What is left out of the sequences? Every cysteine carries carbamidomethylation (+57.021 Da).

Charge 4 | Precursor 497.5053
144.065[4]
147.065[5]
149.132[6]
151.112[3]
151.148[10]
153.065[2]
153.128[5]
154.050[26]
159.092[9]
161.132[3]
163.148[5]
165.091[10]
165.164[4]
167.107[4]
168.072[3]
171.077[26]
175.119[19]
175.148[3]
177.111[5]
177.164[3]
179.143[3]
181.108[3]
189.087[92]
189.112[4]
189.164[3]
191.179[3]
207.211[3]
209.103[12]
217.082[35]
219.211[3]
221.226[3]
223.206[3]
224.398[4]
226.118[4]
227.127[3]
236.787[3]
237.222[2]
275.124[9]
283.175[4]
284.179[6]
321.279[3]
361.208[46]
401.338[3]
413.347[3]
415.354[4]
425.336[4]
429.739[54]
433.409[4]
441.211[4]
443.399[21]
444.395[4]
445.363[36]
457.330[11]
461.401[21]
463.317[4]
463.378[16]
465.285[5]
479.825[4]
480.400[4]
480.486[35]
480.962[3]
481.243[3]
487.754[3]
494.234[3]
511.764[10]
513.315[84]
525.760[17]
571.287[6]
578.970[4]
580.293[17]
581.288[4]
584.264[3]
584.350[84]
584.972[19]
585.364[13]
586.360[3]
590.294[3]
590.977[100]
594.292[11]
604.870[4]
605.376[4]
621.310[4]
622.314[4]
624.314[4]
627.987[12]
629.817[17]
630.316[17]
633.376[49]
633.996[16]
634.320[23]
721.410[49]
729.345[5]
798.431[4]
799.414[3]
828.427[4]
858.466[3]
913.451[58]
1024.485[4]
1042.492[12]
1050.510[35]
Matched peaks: 175.12 -> y1 +R | 513.32 -> y4 +PQL | 584.35 -> y5 +A | 721.41 -> y6 +H | 361.21 -> y6 2+ | 858.47 -> y7 +H | 429.74 -> y7 2+ | 580.29 -> y9 2+ +WD | 629.82 -> y10 2+ +V | 590.98 -> y15 3+ | 634.00 -> y16 3+ +E | 217.08 -> b2 +SE | 729.35 -> b7 | 828.43 -> b8 +V | 571.29 -> y9-H2O 2+ | 621.31 -> y10-NH3 2+ | 189.09 -> a2 | 181.11 -> HA-CO internal | 209.10 -> HA internal | 226.12 -> PQ internal | 275.12 -> HH internal | 159.09 -> imm W | 630.32 -> y10 2+ M+1
Possible identities:
  SEGGRIEVWDHHAPQLR (99%)
Formula: C86H131N29O26
Theoretical neutral mass: 1985.9820 Da
Error: +5.1 ppm
Intensity explained: 51%
From protein: 12S seed storage protein CRB (CRB, P15456)
Protein's organism: Arabidopsis thaliana
Precursor neutral mass: 1985.992 Da

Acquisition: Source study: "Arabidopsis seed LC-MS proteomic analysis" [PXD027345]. The specimen is from Arabidopsis thaliana. The study follows total protein levels in Arabidopsis seeds at five physiological stages of germination: dry seed and 6, 26, 48 and 72 hours after imbibition, each in three biological replicates. The proteome was compared with total and polysome-associated mRNA from the same extracts to test whether changes in polysome association precede changes in protein abundance. The sample: strain: Columbia-0; material: germinating seeds; genotype: wild type; extract: total protein, chloroform/methanol precipitation, tryptic digest. Peptides were generated by digestion with trypsin. The fragmentation method was HCD, and the measurements were made on Q Exactive HF.